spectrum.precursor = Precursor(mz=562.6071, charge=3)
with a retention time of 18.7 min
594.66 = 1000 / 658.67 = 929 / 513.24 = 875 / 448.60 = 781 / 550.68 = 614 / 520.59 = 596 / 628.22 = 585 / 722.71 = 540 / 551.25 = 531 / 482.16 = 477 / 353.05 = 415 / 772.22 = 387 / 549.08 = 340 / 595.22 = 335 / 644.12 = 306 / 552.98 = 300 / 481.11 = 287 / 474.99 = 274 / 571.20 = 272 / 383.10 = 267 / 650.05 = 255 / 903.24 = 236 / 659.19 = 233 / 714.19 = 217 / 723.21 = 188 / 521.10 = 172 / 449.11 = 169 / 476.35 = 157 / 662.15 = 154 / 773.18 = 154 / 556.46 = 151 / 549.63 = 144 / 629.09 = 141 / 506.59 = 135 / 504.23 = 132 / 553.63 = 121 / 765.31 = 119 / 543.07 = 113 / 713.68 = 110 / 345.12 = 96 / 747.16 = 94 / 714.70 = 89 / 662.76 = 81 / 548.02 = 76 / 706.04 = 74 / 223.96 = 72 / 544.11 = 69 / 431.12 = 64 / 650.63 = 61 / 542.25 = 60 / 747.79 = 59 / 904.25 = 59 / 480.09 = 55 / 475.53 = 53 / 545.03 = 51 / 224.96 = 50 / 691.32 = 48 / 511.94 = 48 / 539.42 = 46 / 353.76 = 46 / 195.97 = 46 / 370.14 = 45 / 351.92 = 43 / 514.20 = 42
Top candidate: QLQQYEMHGPEGLR [almost certain, 99%]
Mods: none
Mass error: +0.2 ppm
Cleavages seen: 9 of 13
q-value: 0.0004
Protein: Alpha-2-macroglobulin (A2M, P01023)
Location: 691-704
Protein's organism: Homo sapiens
Neutral mass: 1684.799 Da
Cleavage: one end was not made by the enzyme
Order not fixed by the main ion series: Q1-L2, P10-E11, G12-R14
Peaks accounted for: {"y_3": 345.12, "b_3": 370.14, "y_7²⁺": 383.10, "y_8²⁺": 448.60, "y_9²⁺": 513.24, "y_5": 571.20, "y_10²⁺": 594.66, "y_6": 628.22, "y_6+i": 629.09, "y_11²⁺": 658.67, "y_12²⁺": 722.71, "y_7": 765.31}

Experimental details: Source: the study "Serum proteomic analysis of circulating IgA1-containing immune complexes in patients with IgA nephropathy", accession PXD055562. The sample was taken from Homo sapiens. Protease: trypsin. Tandem mass spectra were obtained on LTQ Orbitrap Velos. The fragment scans are low resolution (about ±0.5 m/z).